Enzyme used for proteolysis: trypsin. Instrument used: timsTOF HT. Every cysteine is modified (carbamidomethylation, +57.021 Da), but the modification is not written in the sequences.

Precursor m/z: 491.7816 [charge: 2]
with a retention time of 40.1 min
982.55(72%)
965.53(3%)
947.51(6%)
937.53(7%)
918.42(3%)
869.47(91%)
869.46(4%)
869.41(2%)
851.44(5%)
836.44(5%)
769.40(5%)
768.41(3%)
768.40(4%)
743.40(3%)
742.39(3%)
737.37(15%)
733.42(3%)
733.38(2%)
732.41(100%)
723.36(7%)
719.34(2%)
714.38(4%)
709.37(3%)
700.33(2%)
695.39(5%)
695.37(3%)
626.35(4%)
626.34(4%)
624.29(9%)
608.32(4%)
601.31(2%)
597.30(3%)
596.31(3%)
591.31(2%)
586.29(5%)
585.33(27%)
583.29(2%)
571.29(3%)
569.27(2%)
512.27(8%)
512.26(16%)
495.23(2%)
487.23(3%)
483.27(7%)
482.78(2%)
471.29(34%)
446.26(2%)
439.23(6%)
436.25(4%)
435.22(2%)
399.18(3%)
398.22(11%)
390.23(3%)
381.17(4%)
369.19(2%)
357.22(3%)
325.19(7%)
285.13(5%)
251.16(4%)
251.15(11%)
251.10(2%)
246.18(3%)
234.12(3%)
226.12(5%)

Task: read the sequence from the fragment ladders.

The precursor, m/z 491.7816 with charge state 2+, has neutral mass 981.549 Da.

y ions read from the C-terminal end; the starting point is water plus a proton (19.018):
y2 246.18: +227.16 = possibly K + V
y4 471.29: +225.11 = possibly P + Q
y5 585.33: +114.04 = N
y6 732.41: +147.08 = F
y7 869.47: +137.06 = H
How far from the last y ion to MH+? 113.09 = L/I

Series: b; read from: N-terminus; start: a proton (1.007):
b2 251.15: +250.14 = possibly H + L/I
b3 398.22: +147.07 = F
b4 512.26: +114.04 = N
b6 737.37: +225.11 = possibly P + Q
b7 836.44: +99.07 = V
How far from the last b ion to MH+ minus water? 128.11 = K

Together the steps give LHFN<gap 225.11>VK, with each open stretch written as its mass. L stands for leucine or isoleucine, which have the same mass.

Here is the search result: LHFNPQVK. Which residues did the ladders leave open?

PQ weighs 225.111, for the gap of 225.11.
Peptide mass: 981.540 Da (calculated).

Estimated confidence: 99%
Marked peaks: [(226.12, "int(PQ)"), (246.18, "y2"), (251.15, "b2"), (285.13, "int(HF)"), (325.19, "int(PQV)"), (357.22, "y3-NH3"), (369.19, "b6 2+"), (398.22, "b3"), (399.18, "int(HFN)"), (439.23, "int(NPQV)"), (471.29, "y4"), (482.78, "precursor-H2O 2+"), (483.27, "precursor-NH3 2+"), (487.23, "int(FNPQ)"), (495.23, "b4-NH3"), (512.26, "b4"), (585.33, "y5"), (591.31, "b5-H2O"), (732.41, "y6"), (737.37, "b6"), (836.44, "b7"), (869.47, "y7"), (982.55, "precursor")]